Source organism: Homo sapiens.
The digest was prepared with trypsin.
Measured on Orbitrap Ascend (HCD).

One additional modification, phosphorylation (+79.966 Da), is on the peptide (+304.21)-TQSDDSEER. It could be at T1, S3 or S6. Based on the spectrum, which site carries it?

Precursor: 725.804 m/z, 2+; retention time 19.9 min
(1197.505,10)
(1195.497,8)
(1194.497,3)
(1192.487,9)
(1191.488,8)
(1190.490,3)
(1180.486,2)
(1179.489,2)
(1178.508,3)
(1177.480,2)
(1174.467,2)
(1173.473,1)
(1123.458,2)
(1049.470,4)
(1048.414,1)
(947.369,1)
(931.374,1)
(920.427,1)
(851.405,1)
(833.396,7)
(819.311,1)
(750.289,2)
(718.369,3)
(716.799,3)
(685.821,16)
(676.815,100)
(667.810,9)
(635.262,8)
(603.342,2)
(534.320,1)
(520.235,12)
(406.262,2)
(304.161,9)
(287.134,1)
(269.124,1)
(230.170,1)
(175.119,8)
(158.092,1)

The modification is located at S3, i.e. (+304.21)-TQS(+79.97)DDSEER. Placement on S3 fits b1 at 406.262 and b2 at 534.320; placement on T1 does not. Checked against y4 at 520.235, y5 at 635.262 and y6 at 750.289: S3 fits, no fit for S6.

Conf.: confident
Marked peaks: 158.092 is y1-NH3 | 175.119 is y1 | 287.134 is y2-NH3 | 304.161 is y2 | 406.262 is b1 | 520.235 is y4 | 534.320 is b2 | 603.342 is b3-H3PO4 | 635.262 is y5 | 676.815 is p-H3PO4++ | 716.799 is p-H2O++ | 718.369 is b4-H3PO4 | 750.289 is y6 | 819.311 is y7-H3PO4 | 833.396 is b5-H3PO4 | 920.427 is b6-H3PO4 | 931.374 is b5 | 947.369 is y8-H3PO4 | 1049.470 is b7-H3PO4 | 1178.508 is b8-H3PO4